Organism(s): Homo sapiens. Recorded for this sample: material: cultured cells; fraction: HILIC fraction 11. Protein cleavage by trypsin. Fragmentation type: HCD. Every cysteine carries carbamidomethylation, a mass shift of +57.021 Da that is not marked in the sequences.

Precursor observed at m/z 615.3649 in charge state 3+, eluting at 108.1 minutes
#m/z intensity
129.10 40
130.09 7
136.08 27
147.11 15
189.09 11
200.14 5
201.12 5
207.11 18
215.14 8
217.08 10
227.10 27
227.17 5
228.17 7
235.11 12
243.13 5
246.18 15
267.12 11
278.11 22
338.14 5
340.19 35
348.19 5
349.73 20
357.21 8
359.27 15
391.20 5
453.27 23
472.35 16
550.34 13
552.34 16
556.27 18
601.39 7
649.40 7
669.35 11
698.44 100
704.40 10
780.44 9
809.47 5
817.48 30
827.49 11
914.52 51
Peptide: VKELISFLSEPEILVK
Probability correct: 0.99
PTMs: none
Molecular formula: C87H146N18O25
Calculated mass: 1843.0707 Da
Cleavages seen: 11 of 15
Precursor neutral mass: 1843.073 Da
Order not fixed by the main ion series: V1-K2, L4-F7
Fragment ions:
y1-H2O+	129.10
y1-NH3+	130.09
y1+	147.11
int. SE-CO	189.09
int. IS	201.12
int. SF-CO	207.11
int. EL-CO	215.14
int. SE	217.08
int. EP	227.10
int. LI	227.17
b2+	228.17
int. SF	235.11
int. EL	243.13
y2+	246.18
b3-NH3+	340.19
int. ISF	348.19
y6++	349.73
b3+	357.21
y3+	359.27
b4-NH3+	453.27
y4+	472.35
int. PEILV	552.34
y5+	601.39
y6+	698.44
y7-H2O+	809.47
b7+	817.48
y7+	827.49
y8+	914.52